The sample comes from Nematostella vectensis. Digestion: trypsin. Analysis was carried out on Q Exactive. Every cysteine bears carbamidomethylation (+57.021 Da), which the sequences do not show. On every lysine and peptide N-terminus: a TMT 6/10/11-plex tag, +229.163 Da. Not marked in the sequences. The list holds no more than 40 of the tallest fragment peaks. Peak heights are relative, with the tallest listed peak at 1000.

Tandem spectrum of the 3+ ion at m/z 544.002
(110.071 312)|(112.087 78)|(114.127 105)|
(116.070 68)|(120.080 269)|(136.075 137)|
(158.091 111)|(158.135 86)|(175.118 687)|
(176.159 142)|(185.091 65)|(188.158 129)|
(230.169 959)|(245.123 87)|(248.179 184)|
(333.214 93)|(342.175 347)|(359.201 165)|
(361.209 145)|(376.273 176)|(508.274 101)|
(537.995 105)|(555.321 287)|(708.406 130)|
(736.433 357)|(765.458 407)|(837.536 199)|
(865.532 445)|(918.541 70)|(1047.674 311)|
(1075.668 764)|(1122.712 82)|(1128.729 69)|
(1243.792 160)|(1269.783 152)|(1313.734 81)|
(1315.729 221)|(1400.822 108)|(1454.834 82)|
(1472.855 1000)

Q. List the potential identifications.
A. MFKPLPVPSR
How sure: firm, 99%
Not ruled out: none in contention

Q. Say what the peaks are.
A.
112.087: imm R-NH3
120.080: imm F
158.091: y1-NH3
175.118: y1
185.091: int(PS)
230.169: cleaved tag
245.123: y2-NH3
333.214: a1
342.175: y3-NH3
359.201: y3
361.209: b1
508.274: b2
537.995: parent-H2O^3
555.321: y5
765.458: y7
837.536: a3
865.532: b3
1047.674: a5
1075.668: b5
1122.712: y8
1269.783: y9

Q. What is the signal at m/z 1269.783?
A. Peak m/z 1269.783 -> y9: the last 9 residues (FKPLPVPSR), charge 1+.

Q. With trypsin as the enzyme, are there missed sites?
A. Zero.